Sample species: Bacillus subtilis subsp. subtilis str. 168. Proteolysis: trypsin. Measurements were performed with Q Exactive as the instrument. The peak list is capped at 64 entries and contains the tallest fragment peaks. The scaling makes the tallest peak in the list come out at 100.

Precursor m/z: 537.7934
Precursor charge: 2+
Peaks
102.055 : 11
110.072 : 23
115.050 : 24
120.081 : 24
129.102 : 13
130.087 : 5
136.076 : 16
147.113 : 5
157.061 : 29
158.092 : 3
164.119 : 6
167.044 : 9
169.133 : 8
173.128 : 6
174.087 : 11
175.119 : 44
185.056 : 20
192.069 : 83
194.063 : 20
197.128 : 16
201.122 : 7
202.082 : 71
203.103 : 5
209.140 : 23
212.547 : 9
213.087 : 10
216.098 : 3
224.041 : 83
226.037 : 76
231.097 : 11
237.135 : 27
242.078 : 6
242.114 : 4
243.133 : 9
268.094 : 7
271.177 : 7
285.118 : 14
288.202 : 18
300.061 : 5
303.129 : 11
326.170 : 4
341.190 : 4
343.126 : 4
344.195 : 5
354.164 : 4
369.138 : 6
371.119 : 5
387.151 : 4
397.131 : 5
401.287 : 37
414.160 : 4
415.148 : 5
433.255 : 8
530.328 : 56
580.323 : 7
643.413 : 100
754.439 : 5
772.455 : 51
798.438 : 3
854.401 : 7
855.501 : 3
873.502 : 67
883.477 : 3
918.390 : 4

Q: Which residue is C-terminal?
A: Arginine, i.e. R.

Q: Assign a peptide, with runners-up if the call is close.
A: SNTELELLR
Assignment confidence: firm, 99%

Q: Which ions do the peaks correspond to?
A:
175.119 y(1)
288.202 y(2)
401.287 y(3)
530.328 y(4)
643.413 y(5)
772.455 y(6)
873.502 y(7)
202.082 b(2)
303.129 b(3)
158.092 y(1)-17
271.177 y(2)-17
754.439 y(6)-18
185.056 b(2)-17
285.118 b(3)-18
414.160 b(4)-18
415.148 b(4)-17
174.087 a(2)
203.103 internal TE-28
213.087 internal TE-18
216.098 internal NT
231.097 internal TE
243.133 internal EL
102.055 imm(E)

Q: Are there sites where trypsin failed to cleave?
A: Zero.